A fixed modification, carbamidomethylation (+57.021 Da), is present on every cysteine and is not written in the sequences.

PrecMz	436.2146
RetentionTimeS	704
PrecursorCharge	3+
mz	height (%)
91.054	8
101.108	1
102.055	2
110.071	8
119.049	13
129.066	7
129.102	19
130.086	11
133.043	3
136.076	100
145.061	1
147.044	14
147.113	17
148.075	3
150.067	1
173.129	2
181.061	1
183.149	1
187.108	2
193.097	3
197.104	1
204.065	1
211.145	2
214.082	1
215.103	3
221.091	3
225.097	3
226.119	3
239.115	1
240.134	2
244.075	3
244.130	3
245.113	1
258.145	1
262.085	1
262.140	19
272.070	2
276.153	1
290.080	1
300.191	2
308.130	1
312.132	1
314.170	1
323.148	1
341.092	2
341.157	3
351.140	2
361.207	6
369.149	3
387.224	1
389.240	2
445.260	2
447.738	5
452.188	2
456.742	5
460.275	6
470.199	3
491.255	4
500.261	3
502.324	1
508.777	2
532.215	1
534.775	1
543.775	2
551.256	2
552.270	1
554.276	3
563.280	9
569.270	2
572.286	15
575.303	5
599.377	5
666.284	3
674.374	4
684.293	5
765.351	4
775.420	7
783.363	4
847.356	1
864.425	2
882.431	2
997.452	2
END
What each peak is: 101.108 -> K immonium, 110.071 -> H immonium, 129.102 -> y1-H2O, 130.086 -> y1-NH3, 136.076 -> Y immonium, 145.061 -> int(GS), 147.113 -> y1, 187.108 -> int(VD-CO), 193.097 -> a2, 197.104 -> int(SH-CO), 215.103 -> int(VD), 221.091 -> b2, 225.097 -> int(SH), 239.115 -> int(HT), 244.130 -> y2-H2O, 245.113 -> y2-NH3, 262.140 -> y2, 312.132 -> int(SSH), 314.170 -> int(VDV), 361.207 -> y3, 369.149 -> int(GSSH), 447.738 -> y8-H2O(2+), 456.742 -> y8(2+), 460.275 -> y4, 491.255 -> y9-H2O(2+), 500.261 -> y9(2+), 532.215 -> b5, 534.775 -> y10-H2O(2+), 543.775 -> y10(2+), 563.280 -> y11-H2O(2+), 572.286 -> y11(2+), 575.303 -> y5, 674.374 -> y6, 775.420 -> y7, 847.356 -> b8
Rank 1: YGSSHTVDVVDK
ID confidence: 99%
Formula: C56H87N15O21
Monoisotopic mass: 1305.6201 Da
Precursor mass error: +1.4 ppm
Matched intensity: 68%
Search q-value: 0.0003
Precursor neutral mass: 1305.622 Da
Residues whose order the peaks leave open: none

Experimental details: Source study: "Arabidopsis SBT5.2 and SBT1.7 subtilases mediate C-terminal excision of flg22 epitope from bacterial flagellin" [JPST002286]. Protease used: trypsin. The mass spectrometer used was Q Exactive, with HCD as the fragmentation method.